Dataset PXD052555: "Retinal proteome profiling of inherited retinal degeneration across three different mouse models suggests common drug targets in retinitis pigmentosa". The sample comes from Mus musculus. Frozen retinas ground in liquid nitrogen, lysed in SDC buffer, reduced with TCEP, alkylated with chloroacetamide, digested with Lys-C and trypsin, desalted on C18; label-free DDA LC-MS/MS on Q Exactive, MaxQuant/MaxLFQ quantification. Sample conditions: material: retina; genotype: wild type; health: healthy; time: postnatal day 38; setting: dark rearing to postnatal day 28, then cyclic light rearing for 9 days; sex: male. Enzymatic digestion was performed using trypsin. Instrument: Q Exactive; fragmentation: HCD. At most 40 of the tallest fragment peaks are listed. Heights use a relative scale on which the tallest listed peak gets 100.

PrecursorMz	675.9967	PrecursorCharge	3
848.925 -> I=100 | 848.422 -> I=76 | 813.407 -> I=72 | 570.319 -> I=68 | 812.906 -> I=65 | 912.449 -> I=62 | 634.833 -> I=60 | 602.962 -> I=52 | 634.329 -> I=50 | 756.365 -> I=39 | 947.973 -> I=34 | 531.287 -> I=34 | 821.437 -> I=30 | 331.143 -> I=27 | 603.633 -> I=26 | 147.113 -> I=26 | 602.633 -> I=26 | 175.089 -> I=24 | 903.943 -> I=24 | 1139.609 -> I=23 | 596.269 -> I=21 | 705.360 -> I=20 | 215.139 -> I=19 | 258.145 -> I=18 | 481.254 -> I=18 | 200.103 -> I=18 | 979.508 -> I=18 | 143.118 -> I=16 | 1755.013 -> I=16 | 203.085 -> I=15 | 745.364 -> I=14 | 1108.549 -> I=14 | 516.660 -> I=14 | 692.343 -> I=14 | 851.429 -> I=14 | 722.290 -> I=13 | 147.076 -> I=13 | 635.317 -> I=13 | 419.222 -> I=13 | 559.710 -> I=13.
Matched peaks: a2 at 175.09; b2 at 203.09; b3 at 331.14; y4 at 531.29; y10++ at 634.33; y10++ isotope at 634.83; y12++ at 756.37; y13++ at 812.91; y13++ isotope at 813.41; y14++ at 848.42; y14++ isotope at 848.93; y15-NH3++ at 903.94; y15++ at 912.45; y16++ at 947.97
First choice: MAQALEDLRSQHDEQVR
Posterior probability: 90%
Molecular formula: C82H136N28O30S; Cleavages seen: 7 of 16; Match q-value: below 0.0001; Taxon: Mus musculus; Observed mass: 2024.968 Da; Stretches of unproven order: E6-D7, L8-D13, E14-R17